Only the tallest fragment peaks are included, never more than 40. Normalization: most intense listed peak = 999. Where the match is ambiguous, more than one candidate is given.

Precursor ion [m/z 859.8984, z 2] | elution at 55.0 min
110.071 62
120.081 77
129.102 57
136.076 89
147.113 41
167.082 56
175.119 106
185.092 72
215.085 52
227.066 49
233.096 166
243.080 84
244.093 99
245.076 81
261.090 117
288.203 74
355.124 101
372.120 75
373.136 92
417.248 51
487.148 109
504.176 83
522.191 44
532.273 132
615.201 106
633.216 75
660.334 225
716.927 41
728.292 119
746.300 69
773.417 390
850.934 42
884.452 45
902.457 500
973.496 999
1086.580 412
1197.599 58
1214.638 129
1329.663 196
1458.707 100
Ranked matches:
1. EMEDQLAELQDELR, near certain, 99%
Modifications: none; Chemical formula: C70H115N19O29S; Cleavages seen: 12 of 13; Measured neutral mass: 1717.782 Da; Order not shown by the fragments: E1-M2
Annotation:
110.071 62 unassigned
120.081 77 unassigned
129.102 57 unassigned
136.076 89 unassigned
147.113 41 unassigned
167.082 56 unassigned
175.119 106 y1
185.092 72 unassigned
215.085 52 unassigned
227.066 49 internal ED-H2O
233.096 166 a2
243.080 84 b2-H2O
244.093 99 internal DQ
245.076 81 internal ED
261.090 117 b2
288.203 74 y2
355.124 101 internal EDQ-H2O
372.120 75 b3-H2O
373.136 92 internal EDQ
417.248 51 y3
487.148 109 b4-H2O
504.176 83 internal MEDQ
522.191 44 unassigned
532.273 132 y4
615.201 106 unassigned
633.216 75 b5
660.334 225 y5
716.927 41 unassigned
728.292 119 b6-H2O
746.300 69 b6
773.417 390 y6
850.934 42 unassigned
884.452 45 y7-H2O
902.457 500 y7
973.496 999 y8
1086.580 412 y9
1197.599 58 unassigned
1214.638 129 y10
1329.663 196 y11
1458.707 100 y12

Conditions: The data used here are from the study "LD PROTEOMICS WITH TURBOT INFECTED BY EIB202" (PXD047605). The specimen is from Scophthalmus maximus. Turbot were injected intraperitoneally with PBS, live Edwardsiella piscicida EIB202, or inactivated EIB202 to test how immune stimulation changes the liver lipid droplet proteome. Liver lipid droplets were isolated 48 hours after injection and analysed by label-free quantitative proteomics. Recorded for this sample: material: liver lipid droplets; time: 48 hours post-injection; treatment: PBS injection (control). Digestion protease: trypsin. These are HCD spectra acquired on Q Exactive HF.